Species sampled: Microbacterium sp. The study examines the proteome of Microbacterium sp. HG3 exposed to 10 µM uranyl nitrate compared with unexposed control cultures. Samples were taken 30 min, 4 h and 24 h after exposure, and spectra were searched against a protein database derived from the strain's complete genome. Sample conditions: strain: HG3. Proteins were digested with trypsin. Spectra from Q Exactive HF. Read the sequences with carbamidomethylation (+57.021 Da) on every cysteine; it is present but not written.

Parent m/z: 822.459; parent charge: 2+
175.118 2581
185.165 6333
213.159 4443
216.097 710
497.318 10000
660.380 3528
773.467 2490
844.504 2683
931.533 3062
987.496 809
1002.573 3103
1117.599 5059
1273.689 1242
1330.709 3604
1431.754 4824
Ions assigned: y1 +R 175.118; y4 +PPK 497.318; y5 +Y 660.380; y6 +L 773.467; y7 +A 844.504; y8 +S 931.533; y9 +A 1002.573; y10 +D 1117.599; y12 +GV 1273.689; y13 +G 1330.709; y14 +T 1431.754; b2 +VL 213.159; a2 185.165; int(TGG) 216.097
Best hit: VLTGGVDASALYPPKR
Probability: 99%
Elemental formula: C74H122N20O22 | Calculated mass: 1642.9043 Da | Bond coverage: 11 of 15 | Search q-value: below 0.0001 | Neutral mass: 1642.903 Da | Order not fixed by the main ion series: V1-L2, G5-V6, P13-K15